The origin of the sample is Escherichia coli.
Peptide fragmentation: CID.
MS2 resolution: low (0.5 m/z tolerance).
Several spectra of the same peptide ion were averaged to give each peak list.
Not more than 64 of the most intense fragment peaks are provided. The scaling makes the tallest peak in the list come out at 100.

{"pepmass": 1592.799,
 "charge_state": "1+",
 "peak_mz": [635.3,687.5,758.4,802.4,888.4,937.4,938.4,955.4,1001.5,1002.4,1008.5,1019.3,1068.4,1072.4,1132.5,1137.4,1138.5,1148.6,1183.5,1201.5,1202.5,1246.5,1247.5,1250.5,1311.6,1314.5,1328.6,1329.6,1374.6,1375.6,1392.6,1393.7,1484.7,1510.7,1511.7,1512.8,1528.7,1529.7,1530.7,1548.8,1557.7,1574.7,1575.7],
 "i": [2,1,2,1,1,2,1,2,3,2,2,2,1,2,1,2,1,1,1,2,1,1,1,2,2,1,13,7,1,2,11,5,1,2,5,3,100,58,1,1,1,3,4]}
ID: TVPM[Oxidation]FNEALAELNK - fairly confident
Source protein: Small ribosomal subunit protein uS2 (rpsB, P0A7V0); Protein's organism: Escherichia coli; Stretches of unproven order: T1-V2, P3-E7, A8-K14
Peak identities: {"y12": 1392.6, "y12 isotope": 1393.7, "p-H2O": 1574.7, "y7": 758.4}